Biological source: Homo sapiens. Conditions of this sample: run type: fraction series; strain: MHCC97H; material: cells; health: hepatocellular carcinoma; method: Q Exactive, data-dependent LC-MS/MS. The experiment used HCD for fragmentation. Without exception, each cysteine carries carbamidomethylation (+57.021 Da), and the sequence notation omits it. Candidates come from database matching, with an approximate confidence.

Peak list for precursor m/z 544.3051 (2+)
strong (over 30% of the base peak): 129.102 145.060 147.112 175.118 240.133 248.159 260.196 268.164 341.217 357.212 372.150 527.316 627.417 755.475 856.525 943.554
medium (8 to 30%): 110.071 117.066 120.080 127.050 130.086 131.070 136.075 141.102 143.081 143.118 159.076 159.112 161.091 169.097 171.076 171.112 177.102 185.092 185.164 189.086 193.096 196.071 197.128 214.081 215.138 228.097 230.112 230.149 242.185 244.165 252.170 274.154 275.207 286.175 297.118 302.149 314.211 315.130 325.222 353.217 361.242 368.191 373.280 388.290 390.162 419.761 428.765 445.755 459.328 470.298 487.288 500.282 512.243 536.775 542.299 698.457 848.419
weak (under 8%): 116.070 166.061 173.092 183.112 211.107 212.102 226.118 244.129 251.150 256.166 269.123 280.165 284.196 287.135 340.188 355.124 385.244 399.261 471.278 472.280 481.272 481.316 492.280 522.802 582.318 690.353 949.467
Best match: [+43.0058]-TSTGAPAAIKK
Estimated probability: 99%
Mods: carbamylation on the N-terminus | Chemical formula: C46H82N14O16 | Monoisotopic mass: 1086.6033 Da | Precursor mass error: -7.1 ppm | Cleavages seen: 9 of 10 | Source protein: Macrophage-capping protein (CAPG, P40121) | Order not fixed by the main ion series: P6-A7
Peak annotations: 117.066 a1 | 129.102 y1-H2O | 130.086 y1-NH3 | 145.060 b1 | 147.112 y1 | 212.102 int(TGA-H2O) | 214.081 b2-H2O | 226.118 int(GAP) | 230.112 int(TGA) | 240.133 int(APA) | 256.166 int(AAI) | 275.207 y2 | 314.211 y6²⁺ | 315.130 b3-H2O | 341.217 y7-NH3²⁺ | 353.217 int(PAAI) | 372.150 b4-H2O | 388.290 y3 | 390.162 b4 | 419.761 y9-H2O²⁺ | 428.765 y9²⁺ | 459.328 y4 | 472.280 y10²⁺ | 627.417 y6 | 698.457 y7 | 755.475 y8 | 856.525 y9 | 943.554 y10